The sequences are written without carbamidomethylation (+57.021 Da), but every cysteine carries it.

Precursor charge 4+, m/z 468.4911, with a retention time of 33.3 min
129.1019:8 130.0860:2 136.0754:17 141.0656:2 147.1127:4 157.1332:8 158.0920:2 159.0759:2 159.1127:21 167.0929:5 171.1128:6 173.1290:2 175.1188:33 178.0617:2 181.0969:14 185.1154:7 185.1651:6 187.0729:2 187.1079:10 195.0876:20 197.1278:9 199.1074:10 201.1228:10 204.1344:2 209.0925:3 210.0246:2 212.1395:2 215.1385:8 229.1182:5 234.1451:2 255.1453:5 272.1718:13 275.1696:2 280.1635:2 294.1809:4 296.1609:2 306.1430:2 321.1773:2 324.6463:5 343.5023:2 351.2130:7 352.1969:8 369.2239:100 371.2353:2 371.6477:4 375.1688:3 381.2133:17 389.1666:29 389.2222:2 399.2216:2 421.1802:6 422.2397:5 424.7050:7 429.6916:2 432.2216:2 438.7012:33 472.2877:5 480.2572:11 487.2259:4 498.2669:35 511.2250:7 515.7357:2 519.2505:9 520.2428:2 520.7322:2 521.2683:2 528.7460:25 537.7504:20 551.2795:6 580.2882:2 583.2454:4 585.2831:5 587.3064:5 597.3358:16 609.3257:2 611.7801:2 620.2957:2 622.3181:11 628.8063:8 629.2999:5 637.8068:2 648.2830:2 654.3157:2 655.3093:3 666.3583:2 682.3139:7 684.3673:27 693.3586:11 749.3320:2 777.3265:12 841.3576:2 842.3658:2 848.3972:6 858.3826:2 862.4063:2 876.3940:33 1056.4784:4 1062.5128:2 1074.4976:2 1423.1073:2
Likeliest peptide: GHGATSHEVPTISVEPPR 99%
Mods: none
Formula: C80H127N25O27
Monoisotopic mass: 1869.9333 Da
Error: +1.1 ppm
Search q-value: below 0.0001
Precursor neutral mass: 1869.935 Da
Peak identities: 175.1188 -> y1 | 272.1718 -> y2 | 369.2239 -> y3 | 185.1154 -> y3²⁺ | 498.2669 -> y4 | 597.3358 -> y5 | 684.3673 -> y6 | 195.0876 -> b2 | 511.2250 -> b6 | 648.2830 -> b7 | 324.6463 -> b7²⁺ | 777.3265 -> b8 | 389.1666 -> b8²⁺ | 876.3940 -> b9 | 438.7012 -> b9²⁺ | 487.2259 -> b10²⁺ | 1074.4976 -> b11 | 537.7504 -> b11²⁺ | 637.8068 -> b13²⁺ | 158.0920 -> y1-NH3 | 255.1453 -> y2-NH3 | 351.2130 -> y3-H2O | 352.1969 -> y3-NH3 | 480.2572 -> y4-H2O | 666.3583 -> y6-H2O | 858.3826 -> b9-H2O | 429.6916 -> b9-H2O²⁺ | 1056.4784 -> b11-H2O | 528.7460 -> b11-H2O²⁺ | 585.2831 -> b12-H2O²⁺ | 628.8063 -> b13-H2O²⁺ | 167.0929 -> a2 | 749.3320 -> a8 | 848.3972 -> a9 | 159.1127 -> int. SV-CO | 171.1128 -> int. PT-CO | 173.1290 -> int. IS-CO | 181.0969 -> int. PT-H2O | 187.1079 -> int. SV | 197.1278 -> int. VP | 199.1074 -> int. PT | 201.1228 -> int. IS | 215.1385 -> int. TI | 229.1182 -> int. EV | 399.2216 -> int. PTIS

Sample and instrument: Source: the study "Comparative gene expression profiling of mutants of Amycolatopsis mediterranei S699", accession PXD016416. Source species: Amycolatopsis mediterranei S699. Experimental condition: material: cells. Proteins were proteolysed with trypsin. The experiment used Q Exactive as its mass spectrometer.